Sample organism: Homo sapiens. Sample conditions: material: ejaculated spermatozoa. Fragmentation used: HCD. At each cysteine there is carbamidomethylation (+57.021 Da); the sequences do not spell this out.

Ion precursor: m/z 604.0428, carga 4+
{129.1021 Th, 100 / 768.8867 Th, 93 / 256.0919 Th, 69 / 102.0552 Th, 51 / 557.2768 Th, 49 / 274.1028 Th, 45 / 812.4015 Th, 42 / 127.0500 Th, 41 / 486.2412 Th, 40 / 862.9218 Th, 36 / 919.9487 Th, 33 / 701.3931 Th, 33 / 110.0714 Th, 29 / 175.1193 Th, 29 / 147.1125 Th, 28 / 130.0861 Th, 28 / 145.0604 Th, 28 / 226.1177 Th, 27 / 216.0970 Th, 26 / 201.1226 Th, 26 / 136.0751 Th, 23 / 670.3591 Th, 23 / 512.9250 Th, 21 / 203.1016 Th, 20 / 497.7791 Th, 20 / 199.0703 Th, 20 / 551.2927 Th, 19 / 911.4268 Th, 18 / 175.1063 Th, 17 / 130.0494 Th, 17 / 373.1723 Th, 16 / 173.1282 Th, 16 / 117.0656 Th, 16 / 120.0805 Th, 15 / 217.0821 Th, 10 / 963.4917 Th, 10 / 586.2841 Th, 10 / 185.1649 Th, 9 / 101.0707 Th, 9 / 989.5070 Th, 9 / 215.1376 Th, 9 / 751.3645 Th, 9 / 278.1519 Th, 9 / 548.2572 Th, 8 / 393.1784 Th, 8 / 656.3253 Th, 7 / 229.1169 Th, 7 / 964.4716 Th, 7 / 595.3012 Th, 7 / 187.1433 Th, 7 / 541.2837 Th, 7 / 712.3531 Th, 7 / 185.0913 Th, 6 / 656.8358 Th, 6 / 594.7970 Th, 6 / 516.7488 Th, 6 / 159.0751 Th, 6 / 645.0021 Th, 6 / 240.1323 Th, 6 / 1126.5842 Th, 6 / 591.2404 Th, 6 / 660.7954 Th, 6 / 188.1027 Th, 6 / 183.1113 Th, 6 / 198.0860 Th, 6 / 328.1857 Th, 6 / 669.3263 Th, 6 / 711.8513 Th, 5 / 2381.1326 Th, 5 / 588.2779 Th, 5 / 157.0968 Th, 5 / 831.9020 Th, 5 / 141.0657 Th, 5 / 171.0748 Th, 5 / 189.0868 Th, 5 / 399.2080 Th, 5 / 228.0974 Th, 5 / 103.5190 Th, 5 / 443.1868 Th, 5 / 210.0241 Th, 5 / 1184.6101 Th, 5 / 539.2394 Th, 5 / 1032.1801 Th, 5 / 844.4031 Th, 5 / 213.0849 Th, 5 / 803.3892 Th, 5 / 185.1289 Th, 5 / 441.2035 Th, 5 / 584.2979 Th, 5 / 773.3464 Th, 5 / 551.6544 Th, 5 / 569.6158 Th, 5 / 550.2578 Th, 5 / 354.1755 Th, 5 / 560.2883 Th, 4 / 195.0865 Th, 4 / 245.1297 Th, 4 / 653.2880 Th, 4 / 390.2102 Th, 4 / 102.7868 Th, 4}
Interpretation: GSEVTTNTSPQQGHGYVLASSHR (99%)
Monoisotopic mass: 2412.1418 Da; Precursor mass error: +0.1 ppm; Share of listed intensity explained: 66%
Fragment annotation:
101.0707 imm. Q
102.0552 imm. E
110.0714 imm. H
117.0656 a2+
127.0500 b2-H2O+
136.0751 imm. Y
141.0657 internal AS-H2O
145.0604 b2+
157.0968 internal SP-CO
159.0751 internal AS
171.0748 internal TS-H2O
173.1282 internal VT-CO
175.1063 internal TT-CO
175.1193 y1+
183.1113 internal VT-H2O
185.0913 internal SP
185.1289 internal LA
188.1027 internal TN-CO
189.0868 internal TS
195.0865 internal GH
198.0860 internal TN-H2O
199.0703 internal SE-H2O
201.1226 internal VT
203.1016 internal TT
216.0970 internal TN
217.0821 internal SE
226.1177 internal PQ
229.1169 internal EV
256.0919 b3-H2O+
274.1028 b3+
354.1755 internal PQQ
373.1723 b4+
399.2080 y3+
486.2412 y4+
512.9250 y14+++
548.2572 internal PQQGH
557.2768 y5+
656.3253 y12++
670.3591 y6+
711.8513 y13-NH3++
712.3531 y13-NH3++ iso1
768.8867 y14++
803.3892 y15-H2O++
812.4015 y15++
862.9218 y16++
911.4268 y17-NH3++
919.9487 y17++
964.4716 b19++
989.5070 y9+
1126.5842 y10+